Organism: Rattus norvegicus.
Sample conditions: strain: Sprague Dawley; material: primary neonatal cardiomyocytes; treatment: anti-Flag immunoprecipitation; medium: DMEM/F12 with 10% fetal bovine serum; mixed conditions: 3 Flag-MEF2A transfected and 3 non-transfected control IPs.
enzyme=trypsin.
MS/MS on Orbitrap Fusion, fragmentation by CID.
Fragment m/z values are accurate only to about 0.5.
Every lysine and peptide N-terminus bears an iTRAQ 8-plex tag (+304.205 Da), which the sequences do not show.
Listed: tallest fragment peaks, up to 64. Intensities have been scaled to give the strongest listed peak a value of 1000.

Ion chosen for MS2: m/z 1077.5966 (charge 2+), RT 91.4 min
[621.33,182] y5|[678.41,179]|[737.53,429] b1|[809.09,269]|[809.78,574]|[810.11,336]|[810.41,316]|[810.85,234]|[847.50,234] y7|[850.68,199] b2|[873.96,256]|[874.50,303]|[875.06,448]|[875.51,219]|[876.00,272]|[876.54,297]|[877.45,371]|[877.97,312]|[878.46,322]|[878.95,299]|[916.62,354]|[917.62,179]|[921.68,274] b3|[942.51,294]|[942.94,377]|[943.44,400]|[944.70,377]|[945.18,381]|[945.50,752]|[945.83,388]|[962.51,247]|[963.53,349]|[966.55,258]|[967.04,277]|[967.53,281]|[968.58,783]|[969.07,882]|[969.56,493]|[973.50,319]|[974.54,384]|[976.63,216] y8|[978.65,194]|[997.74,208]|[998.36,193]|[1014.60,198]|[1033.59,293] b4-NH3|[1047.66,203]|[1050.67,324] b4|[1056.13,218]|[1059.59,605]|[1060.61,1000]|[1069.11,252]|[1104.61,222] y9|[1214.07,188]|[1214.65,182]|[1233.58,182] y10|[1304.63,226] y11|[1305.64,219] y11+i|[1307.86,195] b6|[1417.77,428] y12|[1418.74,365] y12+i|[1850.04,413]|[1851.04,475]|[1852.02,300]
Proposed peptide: KLAEQELIETSER, probability 99%
Modified residues: only the fixed ones
Share of listed intensity explained: 19%
Bond coverage: 7 of 12
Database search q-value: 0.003
Precursor neutral mass: 2153.179 Da
Stretches of unproven order: E9-R13